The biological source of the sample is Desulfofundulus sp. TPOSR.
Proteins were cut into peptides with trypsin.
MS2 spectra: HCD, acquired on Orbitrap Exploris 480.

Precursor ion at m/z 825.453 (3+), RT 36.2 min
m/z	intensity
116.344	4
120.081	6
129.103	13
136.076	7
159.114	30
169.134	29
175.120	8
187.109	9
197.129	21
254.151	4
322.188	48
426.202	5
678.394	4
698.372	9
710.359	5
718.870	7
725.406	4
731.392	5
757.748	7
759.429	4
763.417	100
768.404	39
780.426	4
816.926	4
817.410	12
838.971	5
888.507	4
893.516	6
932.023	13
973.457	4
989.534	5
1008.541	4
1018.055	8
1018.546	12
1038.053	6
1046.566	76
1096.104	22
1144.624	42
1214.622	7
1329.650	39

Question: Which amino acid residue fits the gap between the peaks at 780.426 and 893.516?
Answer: Subtraction gives 113.090, which matches the residue mass of leucine or isoleucine (L/I) (113.084).

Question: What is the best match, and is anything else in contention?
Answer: SVPVGGDSVVERVGKDIIIYSER
Match probability: 99%

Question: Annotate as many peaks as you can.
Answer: y1 = 175.12, y6 = 780.43, y7 = 893.52, y8 = 1008.54, y14++ = 838.97, y15++ = 888.51, y16++ = 932.02, y17++ = 989.53, y18++ = 1018.06, y19++ = 1046.57, y20++ = 1096.10, y21++ = 1144.62, y21+++ = 763.42, b2 = 187.11, y19-NH3++ = 1038.05, a2 = 159.11, int(PVG) = 254.15, int(PVGGD) = 426.20, imm. Y = 136.08